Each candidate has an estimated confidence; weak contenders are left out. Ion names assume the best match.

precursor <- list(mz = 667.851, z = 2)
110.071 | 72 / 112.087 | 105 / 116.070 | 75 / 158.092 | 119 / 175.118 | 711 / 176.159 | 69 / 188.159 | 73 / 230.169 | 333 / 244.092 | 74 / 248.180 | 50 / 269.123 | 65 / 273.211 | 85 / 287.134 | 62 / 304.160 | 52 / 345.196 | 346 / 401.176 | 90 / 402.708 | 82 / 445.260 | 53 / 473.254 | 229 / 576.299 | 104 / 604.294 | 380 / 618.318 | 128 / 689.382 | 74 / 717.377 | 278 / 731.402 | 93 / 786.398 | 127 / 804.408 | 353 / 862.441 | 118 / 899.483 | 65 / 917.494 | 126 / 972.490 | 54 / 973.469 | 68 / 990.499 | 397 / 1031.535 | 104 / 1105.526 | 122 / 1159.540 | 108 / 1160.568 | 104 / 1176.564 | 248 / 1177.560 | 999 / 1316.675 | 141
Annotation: y1 +R (175.118), y2 +E (304.160), y5 +SLN (618.318), y6 +I (731.402), y7 +M (862.441), y8 +Q (990.499), b1 +[TMT6plex]-D (345.196), b2 +Q (473.254), b3 +M (604.294), b4 +I (717.377), b5 +S (804.408), b6 +L (917.494), b7 +N (1031.535), b8 +E (1160.568), y1-17 (158.092), y2-17 (287.134), y3-17 (401.176), y8-18 (972.490), y8-17 (973.469), b5-18 (786.398), b6-18 (899.483), a2 (445.260), a3 (576.299), a4 (689.382), internal-NE (244.092), R-17 immonium (112.087), cleaved tag (230.169)
Top candidate: [TMT6plex]-DQMISLNER - 0.99
Modified residues: a TMT 6/10/11-plex tag on the N-terminus
Molecular formula: C52[13C]4H96N15[15N]O19S
Cleavages seen: 8 of 8
Source protein: Calponin-homology (CH) domain-containing protein (NEMVEDRAFT_v1g105300, A7S5D1)
Protein positions: 365-373
Measured neutral mass: 1333.687 Da
Residues whose order the peaks leave open: none

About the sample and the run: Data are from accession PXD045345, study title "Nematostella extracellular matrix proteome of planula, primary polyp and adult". organism=Nematostella vectensis. Sample conditions: material: decellularized mesoglea (extracellular matrix). Proteolysis was carried out with trypsin. The experiment used Q Exactive as its mass spectrometer.